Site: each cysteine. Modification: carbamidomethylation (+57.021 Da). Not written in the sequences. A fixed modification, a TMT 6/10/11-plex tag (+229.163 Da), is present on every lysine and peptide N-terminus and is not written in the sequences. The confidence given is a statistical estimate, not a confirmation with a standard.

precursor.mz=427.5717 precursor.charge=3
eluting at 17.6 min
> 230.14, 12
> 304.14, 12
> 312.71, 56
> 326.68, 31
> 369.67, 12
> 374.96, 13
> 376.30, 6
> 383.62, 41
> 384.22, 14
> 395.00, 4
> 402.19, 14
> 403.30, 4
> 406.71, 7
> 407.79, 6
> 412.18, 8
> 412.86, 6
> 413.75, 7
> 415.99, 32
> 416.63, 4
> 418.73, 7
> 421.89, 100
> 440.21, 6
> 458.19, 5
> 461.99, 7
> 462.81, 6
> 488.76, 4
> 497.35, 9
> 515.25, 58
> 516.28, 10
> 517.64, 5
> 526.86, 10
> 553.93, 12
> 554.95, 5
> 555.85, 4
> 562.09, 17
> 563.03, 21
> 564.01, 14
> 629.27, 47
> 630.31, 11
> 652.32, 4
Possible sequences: {"NNGHNLNLR": "98%"}
Mods: only the fixed ones
Molecular formula: C50[13C]4H90N19[15N]O16
Calculated monoisotopic mass: 1279.6948 Da
Intensity explained: 53%
Bonds covered: 4 of 8
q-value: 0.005
Protein: Protein-glutamine gamma-glutamyltransferase K (Tgm1, Q9JLF6)
Residues: 199-207
Neutral mass: 1279.693 Da
Residues the ladder does not order: N1-N2, G3-H4, N5-L6, N7-L8
Identified fragments: 421.89 is p-H2O^3 | 515.25 is y4 or b3 | 629.27 is y5 | 383.62 is b5^2 or y6^2 | 326.68 is b4^2 | 402.19 is y3 | 553.93 is b8^2 | 630.31 is y5 iso1 | 497.35 is b7^2 or b3-H2O | 412.18 is y7^2 | 458.19 is b2 | 403.30 is y3 iso1 | 652.32 is b4

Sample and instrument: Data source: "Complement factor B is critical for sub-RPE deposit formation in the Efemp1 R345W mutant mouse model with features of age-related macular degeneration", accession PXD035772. The origin of the sample is Mus musculus. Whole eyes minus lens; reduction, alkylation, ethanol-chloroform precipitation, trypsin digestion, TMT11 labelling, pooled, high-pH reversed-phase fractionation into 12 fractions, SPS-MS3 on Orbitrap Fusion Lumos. The digesting enzyme was trypsin. These are CID spectra acquired on Orbitrap Fusion Lumos. Low-resolution MS/MS; allow 0.5 m/z on fragment masses.